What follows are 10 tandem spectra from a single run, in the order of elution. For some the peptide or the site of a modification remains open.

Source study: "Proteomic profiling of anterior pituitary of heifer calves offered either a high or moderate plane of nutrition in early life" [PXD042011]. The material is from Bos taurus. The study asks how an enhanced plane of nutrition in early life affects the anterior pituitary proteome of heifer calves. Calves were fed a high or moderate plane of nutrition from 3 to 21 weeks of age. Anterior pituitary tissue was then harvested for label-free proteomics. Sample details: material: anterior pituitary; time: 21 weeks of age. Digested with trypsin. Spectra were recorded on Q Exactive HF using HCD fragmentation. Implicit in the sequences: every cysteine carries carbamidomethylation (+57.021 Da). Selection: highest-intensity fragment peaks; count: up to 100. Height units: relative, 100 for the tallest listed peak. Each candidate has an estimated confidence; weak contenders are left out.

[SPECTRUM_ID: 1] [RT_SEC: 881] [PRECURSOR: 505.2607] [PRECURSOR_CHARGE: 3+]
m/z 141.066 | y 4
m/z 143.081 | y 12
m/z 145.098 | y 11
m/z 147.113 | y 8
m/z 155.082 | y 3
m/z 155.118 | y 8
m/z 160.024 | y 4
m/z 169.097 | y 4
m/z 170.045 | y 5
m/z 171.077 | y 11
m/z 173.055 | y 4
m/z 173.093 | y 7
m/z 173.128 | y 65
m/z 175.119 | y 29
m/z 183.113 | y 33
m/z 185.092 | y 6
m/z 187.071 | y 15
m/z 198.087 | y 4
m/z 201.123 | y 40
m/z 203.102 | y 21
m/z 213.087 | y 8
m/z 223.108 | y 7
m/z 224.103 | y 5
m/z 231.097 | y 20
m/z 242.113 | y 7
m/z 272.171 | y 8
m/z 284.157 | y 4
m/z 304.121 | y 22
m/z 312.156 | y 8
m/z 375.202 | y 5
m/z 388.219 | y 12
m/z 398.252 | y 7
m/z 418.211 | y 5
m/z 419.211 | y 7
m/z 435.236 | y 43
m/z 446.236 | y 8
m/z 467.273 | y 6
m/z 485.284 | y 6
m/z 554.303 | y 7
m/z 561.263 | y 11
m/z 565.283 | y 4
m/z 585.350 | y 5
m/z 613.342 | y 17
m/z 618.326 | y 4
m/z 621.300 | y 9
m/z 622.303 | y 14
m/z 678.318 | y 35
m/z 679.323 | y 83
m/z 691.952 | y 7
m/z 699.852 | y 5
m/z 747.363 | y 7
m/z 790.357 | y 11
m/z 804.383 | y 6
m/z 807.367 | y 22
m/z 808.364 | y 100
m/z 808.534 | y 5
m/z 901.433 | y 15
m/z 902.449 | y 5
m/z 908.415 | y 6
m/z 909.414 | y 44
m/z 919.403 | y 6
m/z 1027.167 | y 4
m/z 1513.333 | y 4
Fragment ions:
  175.119 y1
  613.342 b6
  901.433 y9
  561.263 y5
  446.236 y4
  419.211 b9-NH3^2
  747.363 y7
  398.252 b4
  485.284 b5
  467.273 b5-H2O
  804.383 y8
  375.202 y3
  585.350 a6
Proposed peptide: RAVASQPGSVDAAER [0.90]
Modifications: none
Bond coverage: 9 of 14
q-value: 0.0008
Protein match: 4'-phosphopantetheine phosphatase (PANK4, F1MLD0)
Residues: 462-476
Probable co-eluting peptide: VTEGGEPYR, 2+, precursor 504.24. Ions: b2 201.123, y3 435.236, y5 621.300, y6 678.318, y7 807.367, y8 908.415

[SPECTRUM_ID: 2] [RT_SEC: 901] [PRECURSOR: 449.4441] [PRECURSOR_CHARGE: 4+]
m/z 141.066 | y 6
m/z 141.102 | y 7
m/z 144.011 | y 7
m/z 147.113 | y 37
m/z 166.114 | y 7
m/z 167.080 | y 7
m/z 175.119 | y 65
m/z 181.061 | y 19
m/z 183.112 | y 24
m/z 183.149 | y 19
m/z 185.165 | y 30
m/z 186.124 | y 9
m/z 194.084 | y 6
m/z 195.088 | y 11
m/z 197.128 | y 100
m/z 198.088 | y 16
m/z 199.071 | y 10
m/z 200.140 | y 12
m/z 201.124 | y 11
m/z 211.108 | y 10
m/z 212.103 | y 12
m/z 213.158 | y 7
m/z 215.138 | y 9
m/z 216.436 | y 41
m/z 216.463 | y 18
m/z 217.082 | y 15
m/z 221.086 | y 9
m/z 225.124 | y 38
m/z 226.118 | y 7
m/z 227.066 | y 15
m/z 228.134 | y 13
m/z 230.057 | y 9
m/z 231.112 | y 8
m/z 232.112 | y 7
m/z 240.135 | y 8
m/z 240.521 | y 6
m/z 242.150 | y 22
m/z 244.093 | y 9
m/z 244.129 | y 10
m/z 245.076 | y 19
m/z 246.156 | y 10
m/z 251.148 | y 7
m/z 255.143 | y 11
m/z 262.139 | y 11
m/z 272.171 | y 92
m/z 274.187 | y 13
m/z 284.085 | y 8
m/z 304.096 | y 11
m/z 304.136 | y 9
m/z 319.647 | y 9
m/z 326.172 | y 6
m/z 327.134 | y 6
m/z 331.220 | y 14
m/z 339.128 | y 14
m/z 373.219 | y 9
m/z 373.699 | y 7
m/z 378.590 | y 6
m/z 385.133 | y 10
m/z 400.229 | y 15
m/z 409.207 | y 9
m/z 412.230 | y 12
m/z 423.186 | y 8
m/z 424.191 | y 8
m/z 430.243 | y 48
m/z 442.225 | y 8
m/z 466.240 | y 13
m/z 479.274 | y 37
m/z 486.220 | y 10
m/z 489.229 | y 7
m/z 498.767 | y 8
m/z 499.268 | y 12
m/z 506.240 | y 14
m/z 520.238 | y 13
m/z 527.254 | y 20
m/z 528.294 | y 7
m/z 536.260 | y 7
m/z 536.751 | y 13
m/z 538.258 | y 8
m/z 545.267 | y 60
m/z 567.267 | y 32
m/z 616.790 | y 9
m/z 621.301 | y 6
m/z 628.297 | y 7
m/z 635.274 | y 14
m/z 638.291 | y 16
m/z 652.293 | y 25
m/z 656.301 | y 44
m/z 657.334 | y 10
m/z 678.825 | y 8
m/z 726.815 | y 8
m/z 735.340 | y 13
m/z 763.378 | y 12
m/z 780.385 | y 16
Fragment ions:
  147.113 y1
  652.293 y5
  780.385 y6
  635.274 y5-NH3
  520.238 y4-H2O
  262.139 y2
  244.129 y2-H2O
  409.207 y3
Proposed peptide: CNGHASECVKNEFDK [0.90]
Modifications: only the fixed ones
Bond coverage: 5 of 14
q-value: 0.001
Protein match: Laminin subunit gamma-1 (LAMC1, F1MD77)
Residues: 287-301

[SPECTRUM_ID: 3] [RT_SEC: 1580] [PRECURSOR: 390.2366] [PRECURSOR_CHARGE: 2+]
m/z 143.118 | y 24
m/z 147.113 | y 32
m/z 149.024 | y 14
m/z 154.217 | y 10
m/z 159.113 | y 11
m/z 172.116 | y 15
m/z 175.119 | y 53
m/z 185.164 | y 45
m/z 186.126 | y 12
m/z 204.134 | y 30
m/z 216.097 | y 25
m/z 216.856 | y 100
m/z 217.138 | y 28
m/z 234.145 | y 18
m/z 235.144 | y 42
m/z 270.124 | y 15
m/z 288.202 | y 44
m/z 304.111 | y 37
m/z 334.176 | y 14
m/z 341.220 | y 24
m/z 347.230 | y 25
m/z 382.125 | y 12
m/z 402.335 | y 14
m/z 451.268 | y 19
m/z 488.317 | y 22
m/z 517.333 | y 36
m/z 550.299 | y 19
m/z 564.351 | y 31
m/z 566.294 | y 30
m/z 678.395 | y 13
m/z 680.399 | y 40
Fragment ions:
  235.144 a2
  680.399 y6
  517.333 y5
  147.113 y1
  347.230 y3
  234.145 y2
  334.176 b3
Proposed peptide: VYAVLSK [0.99]
Modifications: none
Bond coverage: 6 of 6
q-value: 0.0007
Protein match: Elongation factor-like GTPase 1 (EFL1, A0AAA9TE99)
Residues: 1008-1014

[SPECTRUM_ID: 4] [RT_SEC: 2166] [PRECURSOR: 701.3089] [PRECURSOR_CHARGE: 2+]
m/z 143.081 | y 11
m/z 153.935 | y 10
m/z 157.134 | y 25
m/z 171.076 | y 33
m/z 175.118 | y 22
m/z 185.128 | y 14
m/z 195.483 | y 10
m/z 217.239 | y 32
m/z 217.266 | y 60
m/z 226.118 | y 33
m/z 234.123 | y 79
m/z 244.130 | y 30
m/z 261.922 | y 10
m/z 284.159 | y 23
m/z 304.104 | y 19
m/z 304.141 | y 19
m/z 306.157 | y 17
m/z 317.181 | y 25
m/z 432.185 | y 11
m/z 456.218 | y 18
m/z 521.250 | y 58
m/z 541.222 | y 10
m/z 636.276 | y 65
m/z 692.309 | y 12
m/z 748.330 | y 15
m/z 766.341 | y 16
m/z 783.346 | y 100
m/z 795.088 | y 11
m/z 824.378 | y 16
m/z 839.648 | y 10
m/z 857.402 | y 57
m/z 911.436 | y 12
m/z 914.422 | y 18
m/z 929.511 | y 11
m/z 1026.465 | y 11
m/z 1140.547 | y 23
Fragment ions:
  783.346 y6
  636.276 y5
  521.250 y4
  175.118 y1
  456.218 y7^2
  306.157 y2
  766.341 b6
  748.330 b6-H2O
  911.436 y7
  692.309 precursor-H2O^2
  1026.465 y8
  432.185 b7-H2O^2
Proposed peptide: [Gln->pyro-Glu]-QTYDKFDTNMR [0.99]
Modifications: cyclisation to pyroglutamate on the N-terminus
Bond coverage: 7 of 10
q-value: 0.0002

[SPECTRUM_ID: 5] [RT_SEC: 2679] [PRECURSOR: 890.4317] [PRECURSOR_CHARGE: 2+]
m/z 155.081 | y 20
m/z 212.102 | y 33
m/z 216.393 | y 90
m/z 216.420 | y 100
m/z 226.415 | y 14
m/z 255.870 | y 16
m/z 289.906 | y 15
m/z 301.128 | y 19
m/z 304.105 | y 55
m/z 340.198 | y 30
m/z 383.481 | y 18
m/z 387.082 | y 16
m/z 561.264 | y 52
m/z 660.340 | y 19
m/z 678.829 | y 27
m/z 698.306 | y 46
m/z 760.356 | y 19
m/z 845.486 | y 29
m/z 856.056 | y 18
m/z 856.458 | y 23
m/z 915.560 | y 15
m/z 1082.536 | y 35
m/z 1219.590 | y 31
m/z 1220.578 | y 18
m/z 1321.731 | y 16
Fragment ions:
  561.264 y4
  698.306 b7
  1082.536 y9
  1219.590 b12
  340.198 int PNK
  678.829 b13^2
  856.458 y7
  660.340 y5
  760.356 b14^2
Proposed peptide: GGDPNKEPEPVVHYEI [0.90]
Modifications: none
Bond coverage: 6 of 15
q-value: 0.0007

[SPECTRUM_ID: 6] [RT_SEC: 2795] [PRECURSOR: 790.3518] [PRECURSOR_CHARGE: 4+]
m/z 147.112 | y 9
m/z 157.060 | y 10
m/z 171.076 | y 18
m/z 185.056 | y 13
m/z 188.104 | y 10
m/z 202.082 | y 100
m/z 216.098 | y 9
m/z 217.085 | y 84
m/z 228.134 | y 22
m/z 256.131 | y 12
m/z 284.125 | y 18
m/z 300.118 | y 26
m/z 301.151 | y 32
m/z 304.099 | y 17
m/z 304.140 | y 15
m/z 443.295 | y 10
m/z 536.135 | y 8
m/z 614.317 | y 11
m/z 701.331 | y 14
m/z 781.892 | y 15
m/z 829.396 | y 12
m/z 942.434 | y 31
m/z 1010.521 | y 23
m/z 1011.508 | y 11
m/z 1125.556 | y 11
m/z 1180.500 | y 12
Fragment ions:
  202.082 b2
  301.151 b3
  300.118 int SPD
  284.125 b3-NH3
  185.056 b2-NH3
  1180.500 y20^2
  443.295 y4
  147.112 y1
Proposed peptide: SNVQSPDATEEDFTSHIESEEMHDAPKK [0.60]

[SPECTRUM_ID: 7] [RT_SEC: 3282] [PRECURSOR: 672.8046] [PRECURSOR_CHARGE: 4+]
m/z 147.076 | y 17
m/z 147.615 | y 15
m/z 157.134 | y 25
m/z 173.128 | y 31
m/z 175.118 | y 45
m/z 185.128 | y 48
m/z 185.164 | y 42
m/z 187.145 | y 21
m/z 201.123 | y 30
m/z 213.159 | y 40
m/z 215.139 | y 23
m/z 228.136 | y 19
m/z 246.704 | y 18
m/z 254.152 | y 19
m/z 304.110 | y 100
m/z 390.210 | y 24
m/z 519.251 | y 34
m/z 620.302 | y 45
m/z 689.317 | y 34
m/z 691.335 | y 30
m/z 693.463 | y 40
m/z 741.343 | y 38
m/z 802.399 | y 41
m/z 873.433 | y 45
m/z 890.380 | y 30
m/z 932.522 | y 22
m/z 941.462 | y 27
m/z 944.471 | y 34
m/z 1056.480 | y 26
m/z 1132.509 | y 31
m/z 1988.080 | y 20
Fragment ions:
  185.128 b2
  620.302 y5
  175.118 y1
  741.343 y13^2
  519.251 y4
  691.335 y6
  157.134 a2
  390.210 y3
Proposed peptide: LADFQTHCHPMDILGTCATEQSR [0.90]
Modifications: only the fixed ones
Bond coverage: 7 of 22
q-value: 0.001
Protein match: GDNF family receptor alpha-3 (GFRA3, A0AAF6DMG7)
Residues: 259-281

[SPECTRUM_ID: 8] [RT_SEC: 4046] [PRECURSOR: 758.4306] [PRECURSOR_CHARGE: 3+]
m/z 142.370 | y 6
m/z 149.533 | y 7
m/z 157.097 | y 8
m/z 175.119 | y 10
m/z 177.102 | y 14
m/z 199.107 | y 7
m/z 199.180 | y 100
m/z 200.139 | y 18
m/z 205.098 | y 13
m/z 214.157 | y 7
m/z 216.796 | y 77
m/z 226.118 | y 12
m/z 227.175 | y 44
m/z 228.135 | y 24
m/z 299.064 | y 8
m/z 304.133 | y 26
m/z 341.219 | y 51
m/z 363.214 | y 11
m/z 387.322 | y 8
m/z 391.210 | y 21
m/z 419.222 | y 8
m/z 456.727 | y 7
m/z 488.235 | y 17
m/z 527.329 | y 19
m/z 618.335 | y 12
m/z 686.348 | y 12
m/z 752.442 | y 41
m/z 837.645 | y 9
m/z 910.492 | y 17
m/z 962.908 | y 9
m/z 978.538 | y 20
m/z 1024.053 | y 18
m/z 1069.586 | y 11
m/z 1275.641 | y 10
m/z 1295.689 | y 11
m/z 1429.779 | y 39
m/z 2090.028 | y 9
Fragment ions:
  199.180 a2
  341.219 b3
  227.175 b2
  752.442 y7
  1429.779 y14
  228.135 int IN
  391.210 int GPVH
  978.538 y9
  527.329 y5
  1024.053 y20^2
  200.139 int IN-CO
  910.492 y18^2
  226.118 int PQ
  175.119 y1
  157.097 int VG
Proposed peptide: IINLGPVHPGPLSPEPQPVGVR [0.90]
Modifications: none
Bond coverage: 8 of 21
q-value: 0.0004
Protein match: Phosphatidylinositol-4,5-bisphosphate 4-phosphatase (PIP4P1, F6RQE7)
Residues: 150-171

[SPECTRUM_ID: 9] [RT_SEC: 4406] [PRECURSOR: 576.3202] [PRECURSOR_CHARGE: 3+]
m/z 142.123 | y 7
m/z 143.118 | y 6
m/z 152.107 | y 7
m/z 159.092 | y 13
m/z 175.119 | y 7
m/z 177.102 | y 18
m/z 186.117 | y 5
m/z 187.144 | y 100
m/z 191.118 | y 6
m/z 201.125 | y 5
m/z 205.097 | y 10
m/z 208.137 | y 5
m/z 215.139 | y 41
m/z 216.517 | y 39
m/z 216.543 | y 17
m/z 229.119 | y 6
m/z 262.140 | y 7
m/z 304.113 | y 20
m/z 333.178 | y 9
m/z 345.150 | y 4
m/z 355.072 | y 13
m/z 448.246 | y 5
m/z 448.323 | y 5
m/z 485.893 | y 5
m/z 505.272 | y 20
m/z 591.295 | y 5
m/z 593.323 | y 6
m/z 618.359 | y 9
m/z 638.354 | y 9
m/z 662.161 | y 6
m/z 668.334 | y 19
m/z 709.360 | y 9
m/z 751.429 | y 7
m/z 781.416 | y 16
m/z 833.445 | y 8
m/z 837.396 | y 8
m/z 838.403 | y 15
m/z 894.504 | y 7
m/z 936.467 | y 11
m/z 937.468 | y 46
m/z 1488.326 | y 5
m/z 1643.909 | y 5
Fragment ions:
  505.272 y5
  668.334 b6
  781.416 b7
  618.359 y6
  833.445 y8
  175.119 y1
  894.504 b8
  448.246 y4
Proposed peptide: REAPVDLLSQIGSSVR [0.90]
Modifications: none
Bond coverage: 7 of 15
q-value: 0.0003
Protein match: Transmembrane protein 109 (TMEM109, Q29RH9)
Residues: 47-62

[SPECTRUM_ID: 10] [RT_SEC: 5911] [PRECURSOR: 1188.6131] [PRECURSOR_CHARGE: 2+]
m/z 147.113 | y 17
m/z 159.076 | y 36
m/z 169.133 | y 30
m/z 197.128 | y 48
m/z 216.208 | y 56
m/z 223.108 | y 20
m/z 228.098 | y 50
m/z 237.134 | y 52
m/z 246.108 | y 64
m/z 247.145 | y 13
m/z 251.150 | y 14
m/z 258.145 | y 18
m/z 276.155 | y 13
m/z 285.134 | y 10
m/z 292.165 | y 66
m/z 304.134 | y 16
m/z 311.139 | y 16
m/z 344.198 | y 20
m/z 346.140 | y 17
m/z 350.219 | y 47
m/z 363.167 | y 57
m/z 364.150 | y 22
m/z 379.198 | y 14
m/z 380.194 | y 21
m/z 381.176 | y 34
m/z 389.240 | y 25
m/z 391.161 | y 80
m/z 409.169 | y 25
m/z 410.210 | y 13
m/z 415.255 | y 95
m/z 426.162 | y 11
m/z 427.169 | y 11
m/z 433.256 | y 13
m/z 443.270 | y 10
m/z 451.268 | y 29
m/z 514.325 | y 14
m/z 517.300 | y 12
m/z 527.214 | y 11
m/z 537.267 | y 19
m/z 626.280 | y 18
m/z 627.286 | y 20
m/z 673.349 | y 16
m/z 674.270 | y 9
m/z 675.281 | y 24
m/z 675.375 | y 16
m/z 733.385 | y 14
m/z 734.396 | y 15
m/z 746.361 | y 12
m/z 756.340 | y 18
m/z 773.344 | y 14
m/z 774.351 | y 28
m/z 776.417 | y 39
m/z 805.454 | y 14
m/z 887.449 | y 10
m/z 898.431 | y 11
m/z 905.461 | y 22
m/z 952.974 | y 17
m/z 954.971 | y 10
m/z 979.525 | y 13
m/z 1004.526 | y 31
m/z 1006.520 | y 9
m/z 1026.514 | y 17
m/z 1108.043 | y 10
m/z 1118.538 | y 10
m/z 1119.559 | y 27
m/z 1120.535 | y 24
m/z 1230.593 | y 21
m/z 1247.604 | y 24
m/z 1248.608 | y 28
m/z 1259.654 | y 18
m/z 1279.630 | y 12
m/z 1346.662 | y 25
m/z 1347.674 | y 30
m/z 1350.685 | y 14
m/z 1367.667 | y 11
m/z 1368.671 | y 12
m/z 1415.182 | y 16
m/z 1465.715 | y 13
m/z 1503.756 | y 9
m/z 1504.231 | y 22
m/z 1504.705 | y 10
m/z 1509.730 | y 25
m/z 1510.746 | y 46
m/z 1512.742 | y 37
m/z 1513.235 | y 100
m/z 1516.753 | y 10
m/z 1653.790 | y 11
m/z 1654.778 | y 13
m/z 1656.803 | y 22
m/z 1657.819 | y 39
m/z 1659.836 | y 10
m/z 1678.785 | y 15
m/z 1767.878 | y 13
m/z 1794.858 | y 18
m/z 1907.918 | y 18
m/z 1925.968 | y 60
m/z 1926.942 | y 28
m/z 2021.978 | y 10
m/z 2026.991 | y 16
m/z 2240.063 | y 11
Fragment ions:
  1925.968 y16
  237.134 b2
  350.219 b3
  451.268 b4
  1907.918 y16-H2O
  1026.514 b9
  2026.991 y17
  805.454 y6
  1350.685 y11
  1465.715 y12
  433.256 b4-H2O
  954.971 y16-NH3^2
Proposed peptide: VHLTPYTVDSPVFDFLELQR [0.90]
Modifications: none
Bond coverage: 6 of 19
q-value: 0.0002
Protein match: Cell cycle and apoptosis regulator 2 (CCAR2, A0AAA9T525)
Residues: 226-245
Probable co-eluting peptide: SASYKPVFVTEITDDLHFYVQDVETGTQLEK, 3+, precursor 1187.25. Ions: y1 147.113, b2 159.076, b3 246.108, y2 276.155, y3 389.240, b4 409.169, y4 517.300, b5 537.267, b7 733.385, y7 776.417, b9 979.525, y9 1004.526, y11 1247.604, y13 1509.730, b15 1653.790, y14 1656.803, y17 2021.978